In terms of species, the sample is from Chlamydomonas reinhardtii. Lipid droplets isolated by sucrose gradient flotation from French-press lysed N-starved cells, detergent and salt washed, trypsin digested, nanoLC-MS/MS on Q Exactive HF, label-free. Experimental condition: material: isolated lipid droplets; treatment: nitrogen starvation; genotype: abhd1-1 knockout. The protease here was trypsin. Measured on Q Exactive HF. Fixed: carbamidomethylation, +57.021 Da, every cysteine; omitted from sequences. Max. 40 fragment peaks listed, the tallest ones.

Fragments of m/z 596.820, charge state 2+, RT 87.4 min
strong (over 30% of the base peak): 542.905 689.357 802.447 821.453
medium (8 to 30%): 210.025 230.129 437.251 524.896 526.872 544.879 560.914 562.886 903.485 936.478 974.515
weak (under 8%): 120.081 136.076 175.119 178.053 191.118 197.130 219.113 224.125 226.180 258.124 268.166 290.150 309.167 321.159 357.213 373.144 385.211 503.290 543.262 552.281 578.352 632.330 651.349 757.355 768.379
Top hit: FAATLGELTGGR
Match confidence: 99%
Chemical formula: C52H85N15O17 | Calculated mass: 1191.6248 Da | Explained intensity: 36% | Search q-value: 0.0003 | Protein: Acyl-coenzyme A oxidase (CHLRE_05g232002v5, A0A2K3DRX6) | Residues: 322-333 | Protein's organism: Chlamydomonas reinhardtii | Precursor neutral mass: 1191.625 Da | Residues the ladder does not order: F1-A2, L8-G11
Annotated peaks:
175.12 y1
503.29 y5
632.33 y6
689.36 y7
802.45 y8
903.49 y9
974.52 y10
219.11 b2
290.15 b3
191.12 a2
357.21 internal-AATL
120.08 imm. F